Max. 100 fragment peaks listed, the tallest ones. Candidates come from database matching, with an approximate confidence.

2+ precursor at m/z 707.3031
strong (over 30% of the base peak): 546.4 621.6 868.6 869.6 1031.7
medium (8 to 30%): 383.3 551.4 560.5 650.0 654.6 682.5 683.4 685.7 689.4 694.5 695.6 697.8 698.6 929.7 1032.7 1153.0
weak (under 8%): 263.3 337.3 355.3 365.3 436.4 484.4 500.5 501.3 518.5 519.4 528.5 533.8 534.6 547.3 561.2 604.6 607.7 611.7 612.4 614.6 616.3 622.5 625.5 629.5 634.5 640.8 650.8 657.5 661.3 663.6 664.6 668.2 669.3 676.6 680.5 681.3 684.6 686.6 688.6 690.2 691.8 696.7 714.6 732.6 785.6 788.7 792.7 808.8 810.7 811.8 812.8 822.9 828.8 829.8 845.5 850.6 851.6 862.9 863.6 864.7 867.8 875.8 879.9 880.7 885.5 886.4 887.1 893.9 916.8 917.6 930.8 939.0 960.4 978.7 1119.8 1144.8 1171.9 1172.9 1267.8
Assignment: N(deam)GPLYWMDSSDK
How sure: 99%
Monoisotopic mass: 1412.5918 Da
Cleavages seen: 7 of 11
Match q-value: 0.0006
Interpreted peaks:
ion	m/z
y4+	436.4
y5+	551.4
y6+	682.5
y7+	868.6
y8+	1031.7
y10++	621.6
y11++	650.0
b4+	383.3
b5+	546.4
b6+	732.6
b7+	863.6
b8+	978.7
b4-H2O+	365.3
b5-H2O+	528.5
b7-H2O+	845.5
a4+	355.3
a5+	518.5
parent-H2O++	698.6
b5+ M+1	547.3
y6+ M+1	683.4
y7+ M+1	869.6
y8+ M+1	1032.7

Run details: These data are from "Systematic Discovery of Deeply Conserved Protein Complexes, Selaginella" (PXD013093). This one is from Selaginella moellendorffii. Sample conditions: run type: fraction series; material: green tissue; extract: native protein extract, size exclusion chromatography; fraction: SEC fraction 23. The protease here was trypsin. Source instrument: Orbitrap Fusion Lumos. Fragment m/z values are accurate only to about 0.5.